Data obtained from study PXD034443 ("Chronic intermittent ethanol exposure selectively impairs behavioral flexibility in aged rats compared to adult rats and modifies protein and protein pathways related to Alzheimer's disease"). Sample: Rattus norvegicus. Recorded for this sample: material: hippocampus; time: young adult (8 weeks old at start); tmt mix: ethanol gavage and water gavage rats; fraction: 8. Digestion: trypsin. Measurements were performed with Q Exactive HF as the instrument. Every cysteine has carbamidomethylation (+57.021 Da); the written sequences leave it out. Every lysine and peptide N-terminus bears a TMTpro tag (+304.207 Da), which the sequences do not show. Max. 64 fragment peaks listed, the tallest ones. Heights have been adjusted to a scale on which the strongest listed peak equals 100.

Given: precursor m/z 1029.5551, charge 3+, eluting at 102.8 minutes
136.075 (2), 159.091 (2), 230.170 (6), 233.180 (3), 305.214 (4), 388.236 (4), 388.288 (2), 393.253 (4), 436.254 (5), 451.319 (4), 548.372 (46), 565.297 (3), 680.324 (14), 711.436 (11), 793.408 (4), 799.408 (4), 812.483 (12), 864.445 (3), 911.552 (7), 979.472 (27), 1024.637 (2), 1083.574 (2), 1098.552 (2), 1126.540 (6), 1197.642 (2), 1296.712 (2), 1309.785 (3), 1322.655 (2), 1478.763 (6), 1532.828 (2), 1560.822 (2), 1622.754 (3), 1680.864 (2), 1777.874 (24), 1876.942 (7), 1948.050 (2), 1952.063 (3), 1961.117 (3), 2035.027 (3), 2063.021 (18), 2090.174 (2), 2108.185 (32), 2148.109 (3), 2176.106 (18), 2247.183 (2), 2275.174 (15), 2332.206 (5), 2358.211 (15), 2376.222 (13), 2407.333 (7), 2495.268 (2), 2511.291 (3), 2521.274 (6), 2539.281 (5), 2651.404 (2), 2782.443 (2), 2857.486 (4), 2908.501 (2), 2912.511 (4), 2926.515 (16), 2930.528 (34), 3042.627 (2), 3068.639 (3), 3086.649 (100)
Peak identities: 136.075 = imm. Y, 159.091 = imm. W, 305.214 = whole tag, 436.254 = b1, 451.319 = y1, 548.372 = y2, 565.297 = b2, 680.324 = b3, 711.436 = y3, 793.408 = b4, 812.483 = y4, 864.445 = b5, 911.552 = y5, 979.472 = b6, 1024.637 = y6, 1098.552 = a7, 1126.540 = b7, 1309.785 = y8, 1322.655 = b9, 1478.763 = b10, 1777.874 = b13, 1876.942 = b14, 1961.117 = y14, 2035.027 = a15, 2063.021 = b15, 2090.174 = y15-H2O, 2108.185 = y15, 2148.109 = a16, 2176.106 = b16, 2247.183 = a17, 2275.174 = b17, 2358.211 = b18-H2O, 2376.222 = b18, 2407.333 = y18, 2511.291 = a19, 2521.274 = b19-H2O, 2539.281 = b19, 2651.404 = y20, 3086.649 = precursor
Hits:
- MEDIADFPVRPSDVWIVTYPK (99%)
Modifications: only the fixed ones; Theoretical neutral mass: 3085.6444 Da; Mass error: -0.3 ppm; Intensity explained: 79%; Cleavages seen: 17 of 20; From protein: Sulfotransferase 4A1 (Sult4a1, P63047); Taxon: Rattus norvegicus; Observed mass: 3085.643 Da; Order not fixed by the main ion series: P8-V9, P11-D13